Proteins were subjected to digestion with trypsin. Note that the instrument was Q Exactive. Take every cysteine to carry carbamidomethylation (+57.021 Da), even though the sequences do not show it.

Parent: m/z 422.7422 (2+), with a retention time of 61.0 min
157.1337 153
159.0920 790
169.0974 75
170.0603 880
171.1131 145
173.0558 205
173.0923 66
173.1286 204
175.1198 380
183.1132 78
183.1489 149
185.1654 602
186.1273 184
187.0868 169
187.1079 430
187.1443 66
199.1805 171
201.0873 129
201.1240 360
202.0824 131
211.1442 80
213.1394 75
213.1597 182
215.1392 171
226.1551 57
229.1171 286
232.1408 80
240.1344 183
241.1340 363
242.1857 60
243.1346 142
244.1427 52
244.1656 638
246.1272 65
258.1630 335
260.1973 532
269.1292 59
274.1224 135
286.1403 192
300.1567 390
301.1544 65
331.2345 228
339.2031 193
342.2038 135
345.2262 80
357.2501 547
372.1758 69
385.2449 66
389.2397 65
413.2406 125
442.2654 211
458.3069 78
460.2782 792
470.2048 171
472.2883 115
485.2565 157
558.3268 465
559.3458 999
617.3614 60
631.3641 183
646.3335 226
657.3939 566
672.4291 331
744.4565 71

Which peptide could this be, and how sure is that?
GDLVEALK, probability 0.95

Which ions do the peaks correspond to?
260.1973 = y2+ | 331.2345 = y3+ | 460.2782 = y4+ | 559.3458 = y5+ | 672.4291 = y6+ | 173.0558 = b2+ | 286.1403 = b3+ | 242.1857 = y2-H2O+ | 442.2654 = y4-H2O+ | 300.1567 = int(VEA) | 342.2038 = int(LVE) | 413.2406 = int(LVEA)